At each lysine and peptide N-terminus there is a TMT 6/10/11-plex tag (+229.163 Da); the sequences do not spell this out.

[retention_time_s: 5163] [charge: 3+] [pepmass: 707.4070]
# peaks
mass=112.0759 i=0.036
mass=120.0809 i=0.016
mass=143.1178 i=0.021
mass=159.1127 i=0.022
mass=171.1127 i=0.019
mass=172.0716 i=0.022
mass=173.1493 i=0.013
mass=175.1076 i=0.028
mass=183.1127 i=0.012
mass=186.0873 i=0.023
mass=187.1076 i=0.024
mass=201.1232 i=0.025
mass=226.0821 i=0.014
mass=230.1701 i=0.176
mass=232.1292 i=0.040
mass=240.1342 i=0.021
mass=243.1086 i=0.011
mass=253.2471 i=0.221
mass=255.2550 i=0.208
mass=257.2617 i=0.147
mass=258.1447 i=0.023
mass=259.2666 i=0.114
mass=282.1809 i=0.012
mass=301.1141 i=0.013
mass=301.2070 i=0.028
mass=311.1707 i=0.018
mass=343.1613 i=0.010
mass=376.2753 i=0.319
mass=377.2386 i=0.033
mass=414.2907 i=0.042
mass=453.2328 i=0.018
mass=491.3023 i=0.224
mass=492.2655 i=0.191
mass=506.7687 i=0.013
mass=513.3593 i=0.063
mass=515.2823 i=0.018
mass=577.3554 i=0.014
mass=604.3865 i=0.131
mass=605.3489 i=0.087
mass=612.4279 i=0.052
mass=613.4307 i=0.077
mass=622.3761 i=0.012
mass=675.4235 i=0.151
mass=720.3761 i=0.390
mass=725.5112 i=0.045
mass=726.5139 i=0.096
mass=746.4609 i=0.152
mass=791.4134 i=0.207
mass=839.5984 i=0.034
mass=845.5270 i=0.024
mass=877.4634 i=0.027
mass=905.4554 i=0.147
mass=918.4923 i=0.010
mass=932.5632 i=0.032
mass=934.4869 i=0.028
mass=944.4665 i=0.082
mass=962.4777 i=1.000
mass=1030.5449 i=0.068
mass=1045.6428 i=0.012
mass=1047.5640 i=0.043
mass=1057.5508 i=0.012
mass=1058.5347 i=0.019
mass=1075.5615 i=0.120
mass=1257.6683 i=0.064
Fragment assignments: 120.0809: Imm-F, 143.1178: internal GI-CO, 159.1127: internal SV-CO, 171.1127: internal GI, 172.0716: internal NG, 183.1127: internal LS-H2O, 186.0873: internal AN, 187.1076: internal SV, 201.1232: internal LS, 230.1701: tag ion, 240.1342: internal SVA-H2O, 243.1086: internal ANG, 258.1447: internal SVA, 301.1141: internal DAN, 376.2753: y1, 377.2386: b1, 491.3023: y2, 492.2655: b2, 577.3554: a3, 604.3865: y3, 605.3489: b3, 675.4235: y4, 720.3761: b4, 746.4609: y5, 791.4134: b5, 845.5270: y6, 877.4634: a6, 905.4554: b6, 932.5632: y7, 934.4869: a7, 944.4665: b7-H2O, 962.4777: b7, 1045.6428: y8, 1047.5640: a8, 1057.5508: b8-H2O, 1058.5347: b8-NH3, 1075.5615: b8, 1257.6683: b10-H2O
ID: FDIDANGILSVAAIDK [near certain]
Modified residues: only the fixed ones | Chemical formula: C90[13C]8H160N20[15N]2O29 | Calculated monoisotopic mass: 2119.1931 Da | Intensity explained: 73% | Backbone bonds with an ion: 15 of 15 | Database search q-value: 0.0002 | Measured neutral mass: 2119.199 Da

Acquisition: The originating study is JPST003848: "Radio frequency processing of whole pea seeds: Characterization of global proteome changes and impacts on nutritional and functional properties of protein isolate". The sample comes from Lathyrus oleraceus subsp. oleraceus. Sample conditions: material: seed protein isolate. enzyme=trypsin. Spectra from Q Exactive.